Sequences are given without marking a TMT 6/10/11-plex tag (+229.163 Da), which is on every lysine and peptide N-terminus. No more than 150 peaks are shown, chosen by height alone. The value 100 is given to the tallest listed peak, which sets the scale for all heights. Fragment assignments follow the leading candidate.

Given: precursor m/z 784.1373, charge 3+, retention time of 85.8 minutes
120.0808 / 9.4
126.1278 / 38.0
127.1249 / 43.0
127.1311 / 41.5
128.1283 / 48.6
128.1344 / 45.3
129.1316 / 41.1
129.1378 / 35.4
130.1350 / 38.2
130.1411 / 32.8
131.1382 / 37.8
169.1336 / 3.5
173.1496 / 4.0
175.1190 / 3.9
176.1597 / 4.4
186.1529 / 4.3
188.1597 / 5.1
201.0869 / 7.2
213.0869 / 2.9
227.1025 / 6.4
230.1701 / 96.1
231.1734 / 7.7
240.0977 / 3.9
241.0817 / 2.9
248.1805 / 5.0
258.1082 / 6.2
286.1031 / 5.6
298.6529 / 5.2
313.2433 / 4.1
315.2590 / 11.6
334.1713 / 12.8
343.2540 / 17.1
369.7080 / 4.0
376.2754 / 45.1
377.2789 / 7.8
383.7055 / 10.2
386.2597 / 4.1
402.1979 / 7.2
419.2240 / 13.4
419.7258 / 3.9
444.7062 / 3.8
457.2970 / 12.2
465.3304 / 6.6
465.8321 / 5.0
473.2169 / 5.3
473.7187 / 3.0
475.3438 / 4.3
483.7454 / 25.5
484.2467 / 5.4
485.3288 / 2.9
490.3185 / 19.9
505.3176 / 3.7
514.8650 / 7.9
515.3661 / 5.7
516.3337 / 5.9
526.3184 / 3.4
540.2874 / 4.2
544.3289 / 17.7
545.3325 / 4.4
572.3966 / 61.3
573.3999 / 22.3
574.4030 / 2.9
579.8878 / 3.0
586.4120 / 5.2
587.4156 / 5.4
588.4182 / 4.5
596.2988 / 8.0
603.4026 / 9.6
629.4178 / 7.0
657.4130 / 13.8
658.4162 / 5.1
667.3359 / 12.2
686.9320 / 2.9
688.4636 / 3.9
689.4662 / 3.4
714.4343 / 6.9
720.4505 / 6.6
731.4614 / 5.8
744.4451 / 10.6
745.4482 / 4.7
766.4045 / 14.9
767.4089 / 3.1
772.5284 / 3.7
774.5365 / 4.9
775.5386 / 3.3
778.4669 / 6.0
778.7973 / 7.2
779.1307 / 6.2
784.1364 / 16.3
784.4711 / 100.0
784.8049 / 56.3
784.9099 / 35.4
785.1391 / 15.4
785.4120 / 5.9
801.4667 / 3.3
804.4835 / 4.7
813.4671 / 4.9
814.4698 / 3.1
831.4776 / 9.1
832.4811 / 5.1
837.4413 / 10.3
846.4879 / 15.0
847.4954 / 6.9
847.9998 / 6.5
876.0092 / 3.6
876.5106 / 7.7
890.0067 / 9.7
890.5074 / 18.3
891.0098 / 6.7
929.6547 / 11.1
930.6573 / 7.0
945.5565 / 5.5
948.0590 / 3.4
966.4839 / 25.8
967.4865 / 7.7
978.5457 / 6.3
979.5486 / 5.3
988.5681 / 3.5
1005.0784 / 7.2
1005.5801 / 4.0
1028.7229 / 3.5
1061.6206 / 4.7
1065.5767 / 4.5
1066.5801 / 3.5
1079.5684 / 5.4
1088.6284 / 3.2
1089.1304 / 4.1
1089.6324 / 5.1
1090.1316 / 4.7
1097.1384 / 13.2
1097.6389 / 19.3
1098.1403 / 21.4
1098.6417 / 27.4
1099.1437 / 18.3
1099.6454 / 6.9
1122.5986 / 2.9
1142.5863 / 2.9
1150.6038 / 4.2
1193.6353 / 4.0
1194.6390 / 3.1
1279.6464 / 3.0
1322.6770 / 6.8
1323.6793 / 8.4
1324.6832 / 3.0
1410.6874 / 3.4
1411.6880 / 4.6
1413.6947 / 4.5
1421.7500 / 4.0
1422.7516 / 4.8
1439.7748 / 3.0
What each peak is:
- 120.0808: imm(F)
- 126.1278: reporter
- 127.1249: reporter
- 127.1311: reporter
- 128.1283: reporter
- 128.1344: reporter
- 129.1316: reporter
- 129.1378: reporter
- 130.1350: reporter
- 130.1411: reporter
- 131.1382: reporter
- 230.1701: whole tag
- 231.1734: whole tag isotope
- 315.2590: a1
- 343.2540: b1
- 376.2754: y1
- 377.2789: y1 isotope
- 402.1979: NSIS internal
- 457.2970: b2
- 465.3304: y4++
- 465.8321: y4++ isotope
- 475.3438: y2
- 514.8650: y5++
- 515.3661: y5++ isotope
- 516.3337: a3
- 526.3184: b3-H2O
- 544.3289: b3
- 545.3325: b3 isotope
- 572.3966: y3
- 573.3999: y3 isotope
- 574.4030: y3 2nd isotope
- 629.4178: a4
- 657.4130: b4
- 658.4162: b4 isotope
- 686.9320: y8++
- 714.4343: QEVK internal
- 744.4451: b5
- 745.4482: b5 isotope
- 778.4669: precursor-NH3+++
- 778.7973: precursor-NH3+++ isotope
- 779.1307: precursor-NH3+++ 2nd isotope
- 784.1364: precursor+++
- 813.4671: b6-H2O
- 814.4698: b6-H2O isotope
- 831.4776: b6
- 832.4811: b6 isotope
- 890.0067: b12++
- 890.5074: b12++ isotope
- 891.0098: b12++ 2nd isotope
- 929.6547: y4
- 930.6573: y4 isotope
- 978.5457: b7
- 979.5486: b7 isotope
- 1028.7229: y5
- 1065.5767: b8
- 1066.5801: b8 isotope
- 1193.6353: b9
- 1194.6390: b9 isotope
- 1322.6770: b10
- 1323.6793: b10 isotope
- 1324.6832: b10 2nd isotope
- 1421.7500: b11
- 1422.7516: b11 isotope
Sequences that fit:
* LNSISSFSQEVKPVK	0.99
Mods: only the fixed ones
Molecular formula: C98[13C]12H183N22[15N]3O30
Error: +1.0 ppm
Matched intensity: 56%
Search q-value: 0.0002
Source protein: ORF (ORF, Q8I7Q1)
Residues: 402-416
Protein's organism: Drosophila melanogaster

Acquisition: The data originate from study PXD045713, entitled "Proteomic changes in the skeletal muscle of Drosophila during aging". Sample organism: Drosophila melanogaster. Sample conditions: run type: fraction series; strain: w1118; material: thorax (skeletal muscle), male; mixed conditions: age 1 week and 8 weeks; fraction: 8. The digesting enzyme was trypsin. Fragmentation was carried out by HCD, with Orbitrap Fusion as the instrument.